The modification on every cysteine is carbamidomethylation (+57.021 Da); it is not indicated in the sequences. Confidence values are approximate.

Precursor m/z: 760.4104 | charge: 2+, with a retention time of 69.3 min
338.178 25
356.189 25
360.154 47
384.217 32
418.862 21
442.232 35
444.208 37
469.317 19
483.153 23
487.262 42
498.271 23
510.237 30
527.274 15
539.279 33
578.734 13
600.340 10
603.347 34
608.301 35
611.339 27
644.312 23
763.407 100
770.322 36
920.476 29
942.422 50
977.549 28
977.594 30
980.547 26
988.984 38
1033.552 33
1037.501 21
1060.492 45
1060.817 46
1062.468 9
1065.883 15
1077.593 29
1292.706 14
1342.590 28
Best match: NIDTVTLYLNPTR
Chance of being right: 99%
Modified residues: none | Elemental formula: C67H110N18O22 | Bond coverage: 6 of 12 | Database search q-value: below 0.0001 | From protein: CoA-binding domain-containing protein (SAMN05444388_103353, A0A1M5L646) | Protein positions: 57-69 | Protein's organism: Flavobacterium johnsoniae | Order not fixed by the main ion series: N1-I2, D3-T4, T6-L7, N10-R13
What each peak is:
- 763.407: y6
- 487.262: y4
- 444.208: b4
- 1033.552: b9
- 920.476: b8
- 977.549: y8
- 356.189: y3-NH3
- 1292.706: y11
- 600.340: y5

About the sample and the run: organism=Flavobacterium johnsoniae. Sample conditions: medium: CYE medium. Protease used: trypsin. Acquisition instrument: timsTOF Pro.